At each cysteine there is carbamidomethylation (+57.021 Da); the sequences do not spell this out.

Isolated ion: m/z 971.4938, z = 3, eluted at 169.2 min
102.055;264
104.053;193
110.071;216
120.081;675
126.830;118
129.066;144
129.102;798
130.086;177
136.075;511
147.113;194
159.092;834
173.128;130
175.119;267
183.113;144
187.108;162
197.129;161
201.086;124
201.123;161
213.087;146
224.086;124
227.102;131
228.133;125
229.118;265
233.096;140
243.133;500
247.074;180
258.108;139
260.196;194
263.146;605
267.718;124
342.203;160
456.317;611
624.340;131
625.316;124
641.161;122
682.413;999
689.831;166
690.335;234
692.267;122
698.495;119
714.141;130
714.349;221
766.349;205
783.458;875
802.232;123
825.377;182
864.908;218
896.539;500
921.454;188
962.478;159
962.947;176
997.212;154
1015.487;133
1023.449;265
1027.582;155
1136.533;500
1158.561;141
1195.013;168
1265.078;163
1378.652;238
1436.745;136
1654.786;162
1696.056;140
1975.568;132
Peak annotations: 102.06 Imm-E, 104.05 Imm-M, 110.07 Imm-H, 120.08 Imm-F, 129.10 y1-H2O, 130.09 y1-NH3, 147.11 y1, 260.20 y2, 456.32 y4, 625.32 b10-NH3++, 682.41 y6, 689.83 b11-NH3++, 690.34 b11-NH3++ iso1, 766.35 b6-NH3, 783.46 y7, 896.54 y8, 1023.45 b8-NH3, 1027.58 y9, 1136.53 b9-NH3, 1378.65 b11-NH3
Interpretation: QHFIQEEQILEIDCTMLTPEPVLK selected as M+1 (prob. 90%)
Formula: C129H207N31O41S2
Calculated monoisotopic mass: 2910.4507 Da
Matched intensity: 47%
Cleavages seen: 7 of 23
Source protein: Glycine--tRNA ligase (GARS1, P41250)
Protein's organism: Homo sapiens
Precursor neutral mass: 2911.460 Da (M+1 peak)
Residues the ladder does not order: Q1-T15, P19-E20, P21-V22

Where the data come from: Organism(s): Homo sapiens. The sample: method: strong cation exchange fractionation; extract: strong cation exchange peptide fraction; fraction: SCX fraction 5. Protein digestion was performed with trypsin. Fragmentation was carried out by HCD.